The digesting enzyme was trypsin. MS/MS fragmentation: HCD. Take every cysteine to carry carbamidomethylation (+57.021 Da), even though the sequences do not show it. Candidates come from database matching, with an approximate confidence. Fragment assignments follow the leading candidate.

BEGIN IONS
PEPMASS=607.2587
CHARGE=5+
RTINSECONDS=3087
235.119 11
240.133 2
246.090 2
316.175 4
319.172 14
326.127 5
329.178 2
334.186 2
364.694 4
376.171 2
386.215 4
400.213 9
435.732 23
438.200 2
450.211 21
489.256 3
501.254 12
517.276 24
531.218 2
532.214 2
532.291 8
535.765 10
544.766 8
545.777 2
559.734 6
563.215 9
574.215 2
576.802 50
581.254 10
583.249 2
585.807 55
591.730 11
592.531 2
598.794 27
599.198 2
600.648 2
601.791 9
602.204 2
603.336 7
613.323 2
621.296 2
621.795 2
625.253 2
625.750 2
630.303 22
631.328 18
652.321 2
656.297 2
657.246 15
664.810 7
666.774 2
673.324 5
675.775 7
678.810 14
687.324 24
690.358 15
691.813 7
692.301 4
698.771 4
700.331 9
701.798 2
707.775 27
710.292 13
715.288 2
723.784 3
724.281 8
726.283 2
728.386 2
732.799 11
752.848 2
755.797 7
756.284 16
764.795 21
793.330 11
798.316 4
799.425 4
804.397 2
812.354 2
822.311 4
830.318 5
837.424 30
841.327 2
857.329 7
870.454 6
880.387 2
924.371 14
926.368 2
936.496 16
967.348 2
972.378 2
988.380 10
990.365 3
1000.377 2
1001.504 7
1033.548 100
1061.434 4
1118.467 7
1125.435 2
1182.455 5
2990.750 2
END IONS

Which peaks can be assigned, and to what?
y3	319.17
y4	450.21
y5	581.25
y6	710.29
y7	857.33
y8	988.38
y9	1125.44
y9 2+	563.22
y10	1182.46
y10 2+	591.73
y11 2+	657.25
y12 2+	707.78
y13 2+	764.80
y14 2+	830.32
y25 3+	926.37
b6	631.33
b6 2+	316.18
b7	728.39
b7 2+	364.69
b8	799.43
b8 2+	400.21
b9	870.45
b9 2+	435.73
b10	1001.50
b10 2+	501.25
b11 2+	544.77
b12 2+	601.79
b13 2+	630.30
b14 2+	687.32
b15 2+	752.85
b26 3+	924.37
y7-CH4SO	793.33
y9-CH4SO	1061.43
y9-CH4SO 2+	531.22
y10-CH4SO 2+	559.73
y11-CH4SO 2+	625.25
y12-CH4SO 2+	675.78
y12-H2O 2+	698.77
y13-CH4SO 2+	732.80
y13-H2O 2+	755.80
y13-NH3 2+	756.28
y14-CH4SO 2+	798.32
b6-H2O	613.32
b11-H2O 2+	535.77
b13-H2O 2+	621.30
b13-NH3 2+	621.80
b14-NH3 2+	678.81
a6	603.34
int HP	235.12
int PAA	240.13
int NM	246.09
int MGH	326.13
int THH	376.17
int LTHH	489.26
y11-CH4SO 2+ iso1	625.75

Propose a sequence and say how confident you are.
AALTHHPAAMSNGNMNTMGHMM[Oxidation]EMMGSR
Confidence: fairly confident
Alternative assignments: AALTHHPAAMSNGNMNTMGHM[Oxidation]MEMMGSR [doubtful]
Positional isomers that this scan does not fully resolve.

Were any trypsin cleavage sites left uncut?
Missed cleavages: none.

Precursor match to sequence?
The error is +3.3 ppm relative to the theoretical m/z of 607.2567.

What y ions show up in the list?
y3, y4, y5, y6, y7, y8, y9, y10, y11, y12, y13, y14 and y25.